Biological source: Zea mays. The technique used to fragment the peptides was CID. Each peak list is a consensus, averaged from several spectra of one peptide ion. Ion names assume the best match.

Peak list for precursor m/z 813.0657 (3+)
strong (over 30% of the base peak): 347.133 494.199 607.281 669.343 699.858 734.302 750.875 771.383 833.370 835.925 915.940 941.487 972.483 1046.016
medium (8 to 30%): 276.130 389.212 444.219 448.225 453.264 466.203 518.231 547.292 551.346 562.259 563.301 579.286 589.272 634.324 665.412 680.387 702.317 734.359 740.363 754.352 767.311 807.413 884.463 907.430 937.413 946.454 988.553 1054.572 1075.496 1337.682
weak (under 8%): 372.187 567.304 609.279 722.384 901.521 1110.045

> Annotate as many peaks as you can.
y(3)+ 448.225; y(4)+ 547.292; y(5)+ 634.324; y(6)+ 771.383; y(7)+ 884.463; y(8)+ 941.487; y(9)+ 1054.572; y(10)++ 563.301; y(12)+ 1337.682; y(12)++ 669.343; y(13)++ 750.875; y(14)++ 807.413; y(15)++ 835.925; y(16)++ 915.940; y(17)++ 972.483; y(18)++ 1046.016; y(19)++ 1110.045; y(19)+++ 740.363; b(3)+ 347.133; b(4)+ 494.199; b(5)+ 607.281; b(6)+ 767.311; b(8)+ 937.413; y(6)-NH3+ 754.352; y(16)-NH3++ 907.430; b(5)-H2O+ 589.272; a(4)+ 466.203; a(5)+ 579.286; QF internal 276.130; QFL internal 389.212; LC(+57.02)GL internal 444.219; PDALGI internal 567.304

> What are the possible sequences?
SMQFLC(+57.02)GLYPDALGIHSVC(+57.02)LR [99%]